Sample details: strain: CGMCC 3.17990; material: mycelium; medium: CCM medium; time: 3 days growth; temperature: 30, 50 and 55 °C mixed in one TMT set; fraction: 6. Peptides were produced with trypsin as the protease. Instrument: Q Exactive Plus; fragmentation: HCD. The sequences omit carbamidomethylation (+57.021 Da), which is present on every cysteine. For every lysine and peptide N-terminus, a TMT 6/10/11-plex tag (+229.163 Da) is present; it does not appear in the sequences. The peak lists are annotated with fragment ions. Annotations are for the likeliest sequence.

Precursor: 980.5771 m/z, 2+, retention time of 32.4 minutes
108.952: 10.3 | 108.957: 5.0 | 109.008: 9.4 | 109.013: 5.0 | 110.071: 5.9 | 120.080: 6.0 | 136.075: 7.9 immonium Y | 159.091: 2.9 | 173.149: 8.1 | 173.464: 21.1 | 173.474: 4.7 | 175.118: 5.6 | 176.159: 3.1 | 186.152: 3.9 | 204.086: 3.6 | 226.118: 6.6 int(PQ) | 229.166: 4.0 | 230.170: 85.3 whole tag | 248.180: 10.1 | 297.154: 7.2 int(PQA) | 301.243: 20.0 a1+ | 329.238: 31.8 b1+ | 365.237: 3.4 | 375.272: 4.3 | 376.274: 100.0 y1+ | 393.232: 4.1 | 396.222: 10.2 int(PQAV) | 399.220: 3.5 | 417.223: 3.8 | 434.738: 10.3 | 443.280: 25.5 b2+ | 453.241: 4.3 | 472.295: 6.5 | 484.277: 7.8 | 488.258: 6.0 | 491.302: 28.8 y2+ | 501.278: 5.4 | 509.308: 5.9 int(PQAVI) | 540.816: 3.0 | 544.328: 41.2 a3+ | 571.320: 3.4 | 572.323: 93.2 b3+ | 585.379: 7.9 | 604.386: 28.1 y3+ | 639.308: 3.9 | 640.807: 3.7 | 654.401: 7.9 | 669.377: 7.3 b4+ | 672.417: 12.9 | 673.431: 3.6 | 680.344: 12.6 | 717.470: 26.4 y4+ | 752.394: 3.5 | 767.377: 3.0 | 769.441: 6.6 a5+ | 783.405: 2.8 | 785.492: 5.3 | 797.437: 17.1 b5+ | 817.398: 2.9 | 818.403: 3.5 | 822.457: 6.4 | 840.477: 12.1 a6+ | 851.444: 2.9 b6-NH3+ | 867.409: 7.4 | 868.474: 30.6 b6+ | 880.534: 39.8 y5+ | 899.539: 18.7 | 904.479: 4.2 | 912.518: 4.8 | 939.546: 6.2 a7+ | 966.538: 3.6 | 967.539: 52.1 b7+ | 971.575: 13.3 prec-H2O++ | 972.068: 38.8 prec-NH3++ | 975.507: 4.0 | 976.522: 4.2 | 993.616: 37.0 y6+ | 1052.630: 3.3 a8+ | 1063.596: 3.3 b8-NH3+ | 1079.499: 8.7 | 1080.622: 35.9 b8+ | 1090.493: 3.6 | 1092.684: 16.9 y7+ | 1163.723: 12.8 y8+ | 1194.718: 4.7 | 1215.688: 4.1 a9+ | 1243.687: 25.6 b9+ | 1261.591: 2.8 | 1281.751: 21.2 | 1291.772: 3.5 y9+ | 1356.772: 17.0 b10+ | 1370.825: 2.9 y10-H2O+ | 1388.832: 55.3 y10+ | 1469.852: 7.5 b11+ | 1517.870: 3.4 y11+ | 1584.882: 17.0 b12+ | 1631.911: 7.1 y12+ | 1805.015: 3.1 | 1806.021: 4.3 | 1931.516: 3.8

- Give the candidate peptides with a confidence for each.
  VNEPQAVIYLIDK (confidence 0.99)

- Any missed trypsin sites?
  No, none.

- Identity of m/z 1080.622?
  You are looking at b8+ at m/z 1080.622, which corresponds to the first 8 residues (VNEPQAVI), charge 1+.

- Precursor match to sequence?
  With a calculated m/z of 980.5796, the error comes to -2.6 ppm.